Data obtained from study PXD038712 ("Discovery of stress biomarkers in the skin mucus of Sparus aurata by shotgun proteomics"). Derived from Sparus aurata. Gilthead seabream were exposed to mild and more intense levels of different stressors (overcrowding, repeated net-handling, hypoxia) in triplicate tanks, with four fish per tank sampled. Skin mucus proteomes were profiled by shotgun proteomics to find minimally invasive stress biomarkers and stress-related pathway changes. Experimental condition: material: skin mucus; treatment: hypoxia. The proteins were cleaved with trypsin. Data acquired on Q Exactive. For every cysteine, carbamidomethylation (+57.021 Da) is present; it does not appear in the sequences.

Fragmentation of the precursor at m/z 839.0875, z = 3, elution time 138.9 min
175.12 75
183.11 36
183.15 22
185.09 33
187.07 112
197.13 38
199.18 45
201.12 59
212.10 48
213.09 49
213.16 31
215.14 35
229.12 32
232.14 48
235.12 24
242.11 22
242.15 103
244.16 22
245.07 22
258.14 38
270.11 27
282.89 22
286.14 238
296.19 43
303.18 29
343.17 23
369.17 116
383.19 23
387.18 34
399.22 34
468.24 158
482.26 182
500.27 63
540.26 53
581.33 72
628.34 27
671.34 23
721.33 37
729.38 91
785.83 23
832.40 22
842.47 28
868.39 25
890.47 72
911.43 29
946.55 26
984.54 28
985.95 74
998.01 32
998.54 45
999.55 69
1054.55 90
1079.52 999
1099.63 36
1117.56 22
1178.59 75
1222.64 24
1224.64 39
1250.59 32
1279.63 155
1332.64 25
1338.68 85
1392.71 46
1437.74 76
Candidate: GVWAPNLHFNNPNPDIPALTDGR
Probability correct: 90%
Lower-ranked matches: none
Monoisotopic mass: 2514.2404 Da; Error: +0.1 ppm; Explained intensity: 9%; Backbone bonds with an ion: 7 of 22; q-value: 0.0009; Protein: Fatty acid synthase (FASN, A0A671VFH0); Position in protein: 351-373; Precursor neutral mass: 2514.241 Da; Residues the ladder does not order: G1-W3, A4-N11, P12-N13, P14-D15, P17-D21
Peak labels:
175.12 75 y1
183.11 36 n/a
183.15 22 n/a
185.09 33 n/a
187.07 112 n/a
197.13 38 n/a
199.18 45 n/a
201.12 59 n/a
212.10 48 n/a
213.09 49 n/a
213.16 31 n/a
215.14 35 n/a
229.12 32 n/a
232.14 48 y2
235.12 24 n/a
242.11 22 n/a
242.15 103 n/a
244.16 22 n/a
245.07 22 n/a
258.14 38 n/a
270.11 27 n/a
282.89 22 n/a
286.14 238 n/a
296.19 43 n/a
303.18 29 n/a
343.17 23 b3
369.17 116 n/a
383.19 23 n/a
387.18 34 n/a
399.22 34 n/a
468.24 158 n/a
482.26 182 n/a
500.27 63 n/a
540.26 53 n/a
581.33 72 n/a
628.34 27 n/a
671.34 23 n/a
721.33 37 n/a
729.38 91 y7
785.83 23 n/a
832.40 22 n/a
842.47 28 y8
868.39 25 n/a
890.47 72 n/a
911.43 29 n/a
946.55 26 n/a
984.54 28 n/a
985.95 74 n/a
998.01 32 n/a
998.54 45 n/a
999.55 69 n/a
1054.55 90 y10
1079.52 999 n/a
1099.63 36 n/a
1117.56 22 n/a
1178.59 75 n/a
1222.64 24 n/a
1224.64 39 n/a
1250.59 32 b11
1279.63 155 n/a
1332.64 25 n/a
1338.68 85 n/a
1392.71 46 n/a
1437.74 76 n/a